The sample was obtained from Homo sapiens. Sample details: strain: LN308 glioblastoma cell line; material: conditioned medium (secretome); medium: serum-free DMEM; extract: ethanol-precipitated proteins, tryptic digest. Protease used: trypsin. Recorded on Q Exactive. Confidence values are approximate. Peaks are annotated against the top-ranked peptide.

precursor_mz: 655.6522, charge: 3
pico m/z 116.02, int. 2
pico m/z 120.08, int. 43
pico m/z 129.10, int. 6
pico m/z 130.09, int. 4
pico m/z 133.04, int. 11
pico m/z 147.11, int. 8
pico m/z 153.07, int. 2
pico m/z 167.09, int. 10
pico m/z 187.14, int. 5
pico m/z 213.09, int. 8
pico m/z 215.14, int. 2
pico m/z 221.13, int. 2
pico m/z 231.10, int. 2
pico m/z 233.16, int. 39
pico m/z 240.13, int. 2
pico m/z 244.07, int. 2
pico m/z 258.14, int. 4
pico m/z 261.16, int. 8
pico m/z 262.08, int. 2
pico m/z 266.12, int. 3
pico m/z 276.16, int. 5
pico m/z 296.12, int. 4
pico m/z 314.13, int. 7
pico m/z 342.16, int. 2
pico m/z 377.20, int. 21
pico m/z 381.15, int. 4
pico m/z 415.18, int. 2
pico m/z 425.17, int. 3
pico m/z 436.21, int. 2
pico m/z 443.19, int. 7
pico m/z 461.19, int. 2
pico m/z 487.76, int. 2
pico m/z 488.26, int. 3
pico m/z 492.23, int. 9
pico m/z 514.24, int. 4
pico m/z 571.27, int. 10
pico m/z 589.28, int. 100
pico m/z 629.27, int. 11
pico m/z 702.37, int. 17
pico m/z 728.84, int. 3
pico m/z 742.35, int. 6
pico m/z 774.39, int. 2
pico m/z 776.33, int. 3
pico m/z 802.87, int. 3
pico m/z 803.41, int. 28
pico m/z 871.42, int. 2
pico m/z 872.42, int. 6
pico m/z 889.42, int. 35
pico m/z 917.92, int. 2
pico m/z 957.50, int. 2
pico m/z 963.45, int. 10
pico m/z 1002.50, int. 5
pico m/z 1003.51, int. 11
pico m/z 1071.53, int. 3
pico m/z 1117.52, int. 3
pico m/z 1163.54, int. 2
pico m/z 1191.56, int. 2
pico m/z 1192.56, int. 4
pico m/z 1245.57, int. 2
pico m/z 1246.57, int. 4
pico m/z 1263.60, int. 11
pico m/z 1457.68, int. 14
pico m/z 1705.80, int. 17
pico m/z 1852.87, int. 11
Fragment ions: y1 +K 147.11, y2 +E 276.16, y3 +T 377.20, y4 +D 492.23, y5 +P 589.28, y6 +L 702.37, y7 +T 803.41, y8 +C(cam) 963.45, y10 +DI 1191.56, y12(2+) +H(cam)A 728.84, b2 +LF 261.16, b6 774.39, b7 +D 889.42, b8 +I 1002.50, y1-H2O 129.10, y1-NH3 130.09, y2-H2O 258.14, y5-H2O 571.27, y15-NH3(2+) 917.92, b7-H2O 871.42, b7-H2O(2+) 436.21, b10-H2O 1245.57, a2 233.16, int(TL-CO) 187.14, int(PD) 213.09, int(TL) 215.14, int(TE) 231.10, int(C(cam)T-H2O) 244.07, int(C(cam)T) 262.08, int(H(cam)A) 266.12, int(PDT-H2O) 296.12, int(PDT) 314.13, int(FH(cam)) 342.16, int(H(cam)AD) 381.15, int(TFH(cam)A) 514.24, imm. F 120.08, imm. C(cam) 133.04
Assignment: LFTFH(cam)ADIC(cam)TLPDTEK (prob. 70%); alternatively something unlisted (prob. 30%)